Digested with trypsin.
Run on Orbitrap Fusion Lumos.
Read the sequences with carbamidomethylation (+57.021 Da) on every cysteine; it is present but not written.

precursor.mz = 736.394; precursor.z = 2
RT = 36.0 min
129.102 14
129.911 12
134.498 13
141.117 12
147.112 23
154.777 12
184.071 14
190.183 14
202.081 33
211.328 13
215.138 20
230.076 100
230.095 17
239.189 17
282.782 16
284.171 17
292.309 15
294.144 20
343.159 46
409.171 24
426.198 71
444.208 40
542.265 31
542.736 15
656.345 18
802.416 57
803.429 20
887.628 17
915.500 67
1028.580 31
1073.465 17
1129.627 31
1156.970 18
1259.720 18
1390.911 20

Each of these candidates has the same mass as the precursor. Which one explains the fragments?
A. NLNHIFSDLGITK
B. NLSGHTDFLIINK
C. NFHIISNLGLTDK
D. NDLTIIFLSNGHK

D. Looking at matched b and y ions, we get 1 for A, 1 for B, 1 for C and 10 for D.

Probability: 99%
Fragment assignments:
y1+ 147.112
y2+ 284.171
y5+ 542.265
y7+ 802.416
y8+ 915.500
y9+ 1028.580
y10+ 1129.627
b2+ 230.076
b3+ 343.159
b4+ 444.208
y1-H2O+ 129.102
b4-H2O+ 426.198
a2+ 202.081
internal LT 215.138